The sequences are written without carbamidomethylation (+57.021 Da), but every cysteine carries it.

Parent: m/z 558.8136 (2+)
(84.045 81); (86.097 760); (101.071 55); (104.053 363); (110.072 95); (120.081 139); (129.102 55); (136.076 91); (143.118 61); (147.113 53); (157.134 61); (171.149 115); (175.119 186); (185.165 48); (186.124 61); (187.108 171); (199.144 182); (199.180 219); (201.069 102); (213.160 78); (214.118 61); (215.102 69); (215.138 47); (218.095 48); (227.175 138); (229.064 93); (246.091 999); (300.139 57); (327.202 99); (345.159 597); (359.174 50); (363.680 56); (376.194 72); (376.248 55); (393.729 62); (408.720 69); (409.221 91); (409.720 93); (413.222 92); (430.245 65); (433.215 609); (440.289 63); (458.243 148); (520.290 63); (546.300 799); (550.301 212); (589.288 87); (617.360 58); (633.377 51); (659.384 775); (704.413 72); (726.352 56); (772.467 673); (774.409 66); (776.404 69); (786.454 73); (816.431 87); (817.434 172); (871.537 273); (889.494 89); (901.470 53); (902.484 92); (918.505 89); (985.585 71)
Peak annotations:
* 246.091 = b2
* 546.300 = y6
* 659.384 = y7
* 86.097 = immonium L/I
* 772.467 = y8
* 433.215 = y5
* 345.159 = b3
* 104.053 = immonium M
* 871.537 = y9
* 199.180 = int LL-CO
* 550.301 = prec-NH3++
* 175.119 = y1
* 458.243 = b4
* 227.175 = int LL
* 327.202 = int NVL
* 229.064 = b2-NH3
* 213.160 = int VL
* 376.194 = y4
* 985.585 = y10
* 430.245 = a4
* 440.289 = int NVLL
* 214.118 = int NV
* 186.124 = int NV-CO
* 218.095 = a2
* 185.165 = int VL-CO
Candidates, best first:
1. MNVLLIGSGGR (confident)
PTMs: none
Theoretical neutral mass: 1115.6121 Da
Share of listed intensity explained: 70%
Cleavages seen: 8 of 10
Observed mass: 1115.613 Da
Stretches of unproven order: S8-G10

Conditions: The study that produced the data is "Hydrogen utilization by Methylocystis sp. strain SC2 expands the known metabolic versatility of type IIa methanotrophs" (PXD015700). Organism: Methylocystis hydrogenophila. Conditions of this sample: strain: SC2; material: cells. Digestion: trypsin. Spectra from Q Exactive.